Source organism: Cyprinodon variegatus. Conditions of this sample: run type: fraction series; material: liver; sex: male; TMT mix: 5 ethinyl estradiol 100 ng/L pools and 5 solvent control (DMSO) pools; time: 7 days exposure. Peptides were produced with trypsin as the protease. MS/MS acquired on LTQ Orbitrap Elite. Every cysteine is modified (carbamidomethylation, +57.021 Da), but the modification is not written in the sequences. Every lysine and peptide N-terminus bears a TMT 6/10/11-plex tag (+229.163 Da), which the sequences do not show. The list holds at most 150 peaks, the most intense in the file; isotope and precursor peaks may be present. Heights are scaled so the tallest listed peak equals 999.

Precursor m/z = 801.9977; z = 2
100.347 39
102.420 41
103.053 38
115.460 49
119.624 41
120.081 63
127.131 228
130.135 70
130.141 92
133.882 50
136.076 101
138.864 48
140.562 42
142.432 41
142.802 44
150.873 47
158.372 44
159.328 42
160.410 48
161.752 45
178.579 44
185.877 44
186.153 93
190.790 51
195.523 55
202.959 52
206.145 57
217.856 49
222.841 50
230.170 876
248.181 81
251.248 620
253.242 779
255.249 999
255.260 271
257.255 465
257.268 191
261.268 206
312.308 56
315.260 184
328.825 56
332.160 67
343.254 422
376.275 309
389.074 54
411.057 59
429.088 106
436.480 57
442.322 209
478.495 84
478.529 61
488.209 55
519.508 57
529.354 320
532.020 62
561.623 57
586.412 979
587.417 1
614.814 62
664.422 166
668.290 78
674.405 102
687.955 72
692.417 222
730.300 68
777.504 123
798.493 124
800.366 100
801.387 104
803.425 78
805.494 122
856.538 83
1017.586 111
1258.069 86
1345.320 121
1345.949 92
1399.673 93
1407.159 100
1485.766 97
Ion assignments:
- y1, 376.275
- y3, 586.412
- y5, 798.493
- b1, 343.254
- b2, 442.322
- b3, 529.354
- b4, 692.417
- b5, 805.494
- b7, 1017.586
- b4-H2O, 674.405
- a1, 315.260
- a4, 664.422
- a5, 777.504
- Imm-Y, 136.076
- whole tag, 230.170
- reporter, 127.131
- reporter, 130.135
- reporter, 130.141
- y3 isotope, 587.417
Peptide candidates:
1) LVSYLPDPLK - very high
Elemental formula: C71[13C]8H129N13[15N]2O19
Theoretical neutral mass: 1601.9798 Da
Precursor error: +0.6 ppm
Bond coverage: 7 of 9
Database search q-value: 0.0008
Order taken from the database: P6-D7, P8-L9